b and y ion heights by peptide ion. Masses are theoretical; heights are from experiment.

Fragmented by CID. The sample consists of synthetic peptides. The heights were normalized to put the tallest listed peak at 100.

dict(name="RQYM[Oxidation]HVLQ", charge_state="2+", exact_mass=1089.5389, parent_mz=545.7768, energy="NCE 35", msms=[(416.200, 100, "b6++"), (472.742, 93, "b7++"), (831.393, 56, "b6+"), (260.160, 31, "y2+"), (732.325, 23, "b5+"), (366.666, 22, "b5++"), (944.477, 18, "b7+"), (496.288, 9, "y4+"), (934.445, 9, "y7+"), (595.266, 6, "b4+"), (448.230, 5, "b3+"), (467.726, 5, "y7++"), (359.229, 4, "y3+"), (285.167, 2, "b2+"), (806.387, 2, "y6+"), (643.323, 1, "y5+")])

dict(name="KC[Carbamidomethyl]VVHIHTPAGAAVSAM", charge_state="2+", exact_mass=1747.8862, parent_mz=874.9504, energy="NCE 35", msms=[(800.425, 100, "b16++"), (721.390, 88, "b14++"), (810.903, 67, "y16++"), (975.519, 50, "b8+"), (774.381, 48, "y9+"), (764.906, 46, "b15++"), (671.856, 40, "b13++"), (737.413, 27, "b6+"), (1012.488, 27, "y11+"), (1125.572, 15, "y12+"), (624.329, 11, "b5+"), (1143.609, 11, "b10+"), (1262.631, 10, "y13+"), (1361.699, 7, "y14+"), (563.290, 6, "y12++"), (636.338, 6, "b12++"), (1271.668, 6, "b12+"), (407.196, 5, "y4+"), (487.270, 5, "b4+"), (631.819, 5, "y13++"), (681.353, 5, "y14++"), (1200.631, 5, "b11+"), (1342.705, 5, "b13+"), (606.292, 4, "y7+"), (1460.768, 4, "y15+"), (289.133, 2, "b2+"), (549.270, 2, "y6+"), (572.308, 2, "b10++"), (600.819, 2, "b11++"), (677.329, 2, "y8+"), (730.888, 2, "y15++"), (1072.572, 2, "b9+"), (308.127, 1, "y3+"), (478.233, 1, "y5+"), (1441.773, 1, "b14+")])

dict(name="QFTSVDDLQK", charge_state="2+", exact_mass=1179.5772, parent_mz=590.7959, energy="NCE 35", msms=[(618.309, 100, "y5+"), (905.457, 35, "y8+"), (717.378, 30, "y6+"), (804.410, 30, "y7+"), (503.282, 15, "y4+"), (276.134, 10, "b2+"), (906.420, 10, "b8+"), (388.255, 5, "y3+")])

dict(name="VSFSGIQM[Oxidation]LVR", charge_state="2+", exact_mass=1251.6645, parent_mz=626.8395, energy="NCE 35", msms=[(534.307, 100, "y4+"), (662.365, 53, "y5+"), (832.471, 48, "y7+"), (919.503, 40, "y8+"), (1078.560, 30, "b10+"), (775.449, 15, "y6+"), (274.187, 13, "y2+"), (577.305, 13, "y10++"), (591.314, 13, "b6+"), (979.492, 12, "b9+"), (460.255, 11, "y8++"), (421.208, 10, "b4+"), (1066.571, 10, "y9+"), (387.271, 9, "y3+"), (719.372, 7, "b7+"), (866.408, 4, "b8+"), (478.230, 3, "b5+"), (1153.603, 3, "y10+"), (187.108, 1, "b2+"), (334.176, 1, "b3+"), (416.739, 1, "y7++")])

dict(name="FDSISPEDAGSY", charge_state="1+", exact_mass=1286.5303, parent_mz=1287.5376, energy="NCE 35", msms=[(738.294, 100, "y7+"), (825.326, 59, "y8+"), (1106.464, 40, "b11+"), (962.410, 28, "b9+"), (891.373, 17, "b8+"), (1019.432, 15, "b10+"), (1025.442, 11, "y10+"), (776.346, 7, "b7+"), (938.410, 6, "y9+"), (512.199, 2, "y5+"), (550.251, 2, "b5+"), (647.304, 1, "b6+")])

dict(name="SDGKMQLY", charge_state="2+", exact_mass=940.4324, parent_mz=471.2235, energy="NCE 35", msms=[(760.366, 100, "b7+"), (182.081, 62, "y1+"), (739.381, 43, "y6+"), (647.282, 26, "b6+"), (380.687, 22, "b7++"), (295.165, 19, "y2+"), (203.066, 16, "b2+"), (370.194, 6, "y6++"), (554.264, 5, "y4+"), (388.183, 4, "b4+"), (423.224, 4, "y3+"), (519.223, 3, "b5+"), (260.088, 2, "b3+"), (324.145, 2, "b6++"), (427.707, 2, "y7++"), (682.359, 2, "y5+"), (854.408, 1, "y7+")])

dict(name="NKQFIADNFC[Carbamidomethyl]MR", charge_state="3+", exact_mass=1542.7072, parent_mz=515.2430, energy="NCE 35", msms=[(466.190, 100, "y3+"), (631.356, 58, "b5+"), (457.186, 56, "y7++"), (539.769, 42, "b9++"), (613.258, 40, "y4+"), (409.214, 39, "b7++"), (421.668, 35, "y6++"), (351.700, 34, "b6++"), (316.182, 29, "b5++"), (913.365, 26, "y7+"), (685.305, 24, "b11++"), (842.328, 21, "y6+"), (727.301, 20, "y5+"), (702.393, 18, "b6+"), (715.339, 18, "y11++"), (307.133, 17, "y4++"), (651.292, 17, "y10++"), (817.420, 17, "b7+"), (175.119, 15, "y1+"), (306.159, 13, "y2+"), (364.154, 13, "y5++"), (587.263, 12, "y9++"), (619.785, 12, "b10++"), (371.204, 8, "b3+"), (233.599, 7, "y3++"), (243.145, 7, "b2+"), (186.106, 5, "b3++"), (931.463, 5, "b8+"), (518.272, 4, "b4+"), (259.640, 3, "b4++"), (153.583, 1, "y2++")])

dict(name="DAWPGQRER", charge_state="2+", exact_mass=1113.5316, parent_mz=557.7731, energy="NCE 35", msms=[(500.260, 100, "y8++"), (371.701, 19, "y6++"), (742.395, 7, "y6+"), (464.741, 6, "y7++"), (940.427, 4, "b8+"), (175.119, 3, "y1+"), (527.225, 2, "b5+"), (187.071, 1, "b2+"), (373.151, 1, "b3+")])

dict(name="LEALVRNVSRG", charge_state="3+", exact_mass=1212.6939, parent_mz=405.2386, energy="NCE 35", msms=[(486.291, 100, "y9++"), (243.134, 11, "b2+"), (550.812, 11, "y10++"), (450.772, 5, "y8++"), (394.230, 4, "y7++"), (314.171, 2, "b3+"), (341.716, 2, "b6++"), (344.696, 2, "y6++")])

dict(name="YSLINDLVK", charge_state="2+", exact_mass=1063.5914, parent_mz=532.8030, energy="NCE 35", msms=[(814.503, 100, "y7+"), (701.419, 70, "y6+"), (588.335, 55, "y5+"), (251.103, 29, "b2+"), (901.535, 25, "y8+"), (407.755, 17, "y7++"), (477.271, 12, "b4+"), (364.187, 9, "b3+"), (918.493, 6, "b8+"), (474.292, 5, "y4+"), (246.181, 3, "y2+"), (359.265, 3, "y3+"), (706.341, 3, "b6+"), (451.271, 2, "y8++"), (819.425, 2, "b7+"), (591.314, 1, "b5+")])